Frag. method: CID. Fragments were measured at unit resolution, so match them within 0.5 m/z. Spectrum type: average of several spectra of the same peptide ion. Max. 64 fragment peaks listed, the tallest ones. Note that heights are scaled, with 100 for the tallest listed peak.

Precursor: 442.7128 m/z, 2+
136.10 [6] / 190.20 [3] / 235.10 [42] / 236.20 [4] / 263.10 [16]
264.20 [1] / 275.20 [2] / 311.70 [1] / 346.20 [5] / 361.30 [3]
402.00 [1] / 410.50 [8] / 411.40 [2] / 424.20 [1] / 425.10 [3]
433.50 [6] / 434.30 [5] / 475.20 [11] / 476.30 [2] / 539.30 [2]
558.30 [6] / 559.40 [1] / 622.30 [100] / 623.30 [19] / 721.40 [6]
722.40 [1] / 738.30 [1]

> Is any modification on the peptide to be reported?
Yes, it has oxidation on M3.

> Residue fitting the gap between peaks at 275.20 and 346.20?
The spacing comes out at 71.00. That corresponds to alanine (A), residue mass 71.04.

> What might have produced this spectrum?
YVM(ox)EAGAK
Posterior probability: 0.99

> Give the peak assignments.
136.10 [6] ? / 190.20 [3] ? / 235.10 [42] a2 / 236.20 [4] ? / 263.10 [16] b2
264.20 [1] ? / 275.20 [2] y3 / 311.70 [1] ? / 346.20 [5] y4 / 361.30 [3] y7^2+
402.00 [1] ? / 410.50 [8] ? / 411.40 [2] ? / 424.20 [1] ? / 425.10 [3] ?
433.50 [6] ? / 434.30 [5] ? / 475.20 [11] y5 / 476.30 [2] y5 iso1 / 539.30 [2] ?
558.30 [6] ? / 559.40 [1] ? / 622.30 [100] y6 / 623.30 [19] y6 iso1 / 721.40 [6] y7
722.40 [1] y7 iso1 / 738.30 [1] b7

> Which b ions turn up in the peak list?
b2 and b7.

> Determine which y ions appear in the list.
y3, y4, y5, y6 and y7.

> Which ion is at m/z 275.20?
What appears at m/z 275.20 is y3, namely the last 3 residues (GAK), charge 1+.